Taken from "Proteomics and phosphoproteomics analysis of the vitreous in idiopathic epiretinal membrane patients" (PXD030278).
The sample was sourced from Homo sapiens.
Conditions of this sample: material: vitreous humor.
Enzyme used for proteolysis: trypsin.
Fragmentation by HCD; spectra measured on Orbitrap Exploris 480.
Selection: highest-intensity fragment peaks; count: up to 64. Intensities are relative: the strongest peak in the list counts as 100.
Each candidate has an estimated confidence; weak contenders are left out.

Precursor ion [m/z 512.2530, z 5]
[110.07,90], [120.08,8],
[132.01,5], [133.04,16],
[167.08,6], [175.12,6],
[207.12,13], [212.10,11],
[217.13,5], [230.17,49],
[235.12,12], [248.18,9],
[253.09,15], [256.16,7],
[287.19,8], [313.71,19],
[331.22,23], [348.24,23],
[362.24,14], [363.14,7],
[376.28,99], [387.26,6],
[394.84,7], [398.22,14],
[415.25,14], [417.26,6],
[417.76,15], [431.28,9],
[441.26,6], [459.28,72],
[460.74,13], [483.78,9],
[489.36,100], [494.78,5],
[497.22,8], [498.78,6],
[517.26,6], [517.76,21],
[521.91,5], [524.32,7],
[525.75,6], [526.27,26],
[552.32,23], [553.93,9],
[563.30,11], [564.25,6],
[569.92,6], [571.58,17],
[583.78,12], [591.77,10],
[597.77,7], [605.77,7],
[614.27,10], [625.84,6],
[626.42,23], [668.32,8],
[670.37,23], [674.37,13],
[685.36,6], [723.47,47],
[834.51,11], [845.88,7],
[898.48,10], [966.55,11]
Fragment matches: none
Likeliest peptide: no reliable match